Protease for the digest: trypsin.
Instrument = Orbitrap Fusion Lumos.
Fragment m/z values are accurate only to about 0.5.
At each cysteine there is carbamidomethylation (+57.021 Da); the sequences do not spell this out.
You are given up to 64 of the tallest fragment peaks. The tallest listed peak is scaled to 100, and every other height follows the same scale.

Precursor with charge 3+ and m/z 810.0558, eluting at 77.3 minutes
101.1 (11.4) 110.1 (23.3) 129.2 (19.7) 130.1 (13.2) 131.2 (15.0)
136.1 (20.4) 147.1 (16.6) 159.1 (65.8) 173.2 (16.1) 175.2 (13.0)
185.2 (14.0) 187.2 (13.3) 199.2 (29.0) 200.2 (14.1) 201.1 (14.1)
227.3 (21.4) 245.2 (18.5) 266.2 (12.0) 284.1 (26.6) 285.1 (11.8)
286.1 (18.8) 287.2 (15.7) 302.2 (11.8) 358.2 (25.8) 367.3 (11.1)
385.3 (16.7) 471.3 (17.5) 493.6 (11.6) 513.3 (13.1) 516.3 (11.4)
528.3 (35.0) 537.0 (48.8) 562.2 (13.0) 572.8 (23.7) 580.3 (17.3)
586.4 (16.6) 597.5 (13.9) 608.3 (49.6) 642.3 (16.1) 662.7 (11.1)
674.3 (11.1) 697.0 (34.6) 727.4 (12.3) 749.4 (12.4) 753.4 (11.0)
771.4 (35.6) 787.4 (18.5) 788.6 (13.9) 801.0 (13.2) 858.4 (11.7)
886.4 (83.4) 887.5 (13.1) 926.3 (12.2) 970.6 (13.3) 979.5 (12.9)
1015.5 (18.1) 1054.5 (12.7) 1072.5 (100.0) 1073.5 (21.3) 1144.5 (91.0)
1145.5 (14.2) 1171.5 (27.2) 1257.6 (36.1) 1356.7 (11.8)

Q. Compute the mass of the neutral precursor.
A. 2427.146 Da, calculated as (m/z − 1.00728) × 3.

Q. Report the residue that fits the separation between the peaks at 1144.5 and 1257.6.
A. The spacing of 113.1 matches leucine or isoleucine (L/I), whose residue mass is 113.1.

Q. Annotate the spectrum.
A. y1 +K 147.1, y2 +H 284.1, y3 +T 385.3, y4 +Q 513.3, y5 +E 642.3, y6 +E 771.4, y7 +D 886.4, y8 +W 1072.5, y8++ 537.0, y9 +V 1171.5, y9++ 586.4, y15++ 979.5, b4 358.2, b5 +L 471.3, b6 +H 608.3, b9 +PFY 1015.5, b10 +E 1144.5, b10++ 572.8, b11 +I 1257.6, b12 +V 1356.7, y2-H2O 266.2, y8-H2O 1054.5, y15-H2O++ 970.6, a6 580.3, H immonium 110.1, Y immonium 136.1, y7 iso1 887.5, y8 iso1 1073.5, b10 iso1 1145.5

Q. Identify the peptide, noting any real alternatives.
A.
* SAQALHPFYEIVWDEEQTHK: 99%

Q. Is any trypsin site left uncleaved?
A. There are none.

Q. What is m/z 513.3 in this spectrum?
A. The peak at m/z 513.3 belongs to y4, i.e. the last 4 residues (QTHK), charge 1+.